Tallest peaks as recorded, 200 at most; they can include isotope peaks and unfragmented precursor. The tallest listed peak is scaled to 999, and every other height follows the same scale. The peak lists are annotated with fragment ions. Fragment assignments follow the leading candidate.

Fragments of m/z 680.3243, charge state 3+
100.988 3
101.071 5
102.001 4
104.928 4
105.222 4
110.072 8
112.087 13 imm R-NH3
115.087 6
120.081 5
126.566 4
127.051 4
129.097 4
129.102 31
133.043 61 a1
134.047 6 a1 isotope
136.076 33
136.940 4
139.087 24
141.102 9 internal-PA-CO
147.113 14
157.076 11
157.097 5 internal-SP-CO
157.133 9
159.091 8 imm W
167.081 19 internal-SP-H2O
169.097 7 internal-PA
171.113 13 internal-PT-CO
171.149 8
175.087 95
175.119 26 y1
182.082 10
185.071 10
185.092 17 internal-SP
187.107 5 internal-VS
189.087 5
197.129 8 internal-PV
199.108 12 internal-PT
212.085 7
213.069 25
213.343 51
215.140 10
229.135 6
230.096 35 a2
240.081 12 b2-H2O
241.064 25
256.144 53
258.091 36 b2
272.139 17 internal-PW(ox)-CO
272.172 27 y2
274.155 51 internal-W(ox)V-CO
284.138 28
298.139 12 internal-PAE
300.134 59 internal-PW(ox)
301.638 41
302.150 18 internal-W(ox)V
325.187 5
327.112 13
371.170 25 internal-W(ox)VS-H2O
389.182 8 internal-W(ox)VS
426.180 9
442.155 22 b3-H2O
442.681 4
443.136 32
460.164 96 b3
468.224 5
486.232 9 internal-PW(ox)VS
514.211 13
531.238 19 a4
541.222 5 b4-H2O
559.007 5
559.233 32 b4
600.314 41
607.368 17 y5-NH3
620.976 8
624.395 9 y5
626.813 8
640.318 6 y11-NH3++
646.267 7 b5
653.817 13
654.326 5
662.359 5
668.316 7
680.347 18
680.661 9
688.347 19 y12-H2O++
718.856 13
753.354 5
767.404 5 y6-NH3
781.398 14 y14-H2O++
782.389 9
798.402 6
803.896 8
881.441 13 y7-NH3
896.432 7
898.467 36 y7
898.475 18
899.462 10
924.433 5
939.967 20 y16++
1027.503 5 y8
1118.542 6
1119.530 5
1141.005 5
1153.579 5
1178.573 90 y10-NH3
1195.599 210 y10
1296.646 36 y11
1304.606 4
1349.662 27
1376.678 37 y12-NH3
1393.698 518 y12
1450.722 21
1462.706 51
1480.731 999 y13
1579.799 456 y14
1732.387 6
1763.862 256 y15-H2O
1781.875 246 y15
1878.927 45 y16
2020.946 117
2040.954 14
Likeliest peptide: C(cam)PW(ox)VSPTPAENC(cam)PVRPR - highly likely
Modifications: carbamidomethylation on C1, oxidation on W3 and carbamidomethylation on C12
Calculated mass: 2037.9513 Da
Precursor error: -0.1 ppm
Cleavages seen: 12 of 16

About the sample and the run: Sample source (organism): Xenopus laevis. The sample: material: calvaria bone (frontoparietal); time: stage NF60 (metamorphic tadpole). The protease here was trypsin. Instrument used: Q Exactive HF-X. Peaks come from MaxQuant's processed lists, in which most multiply charged fragments are given as 1+.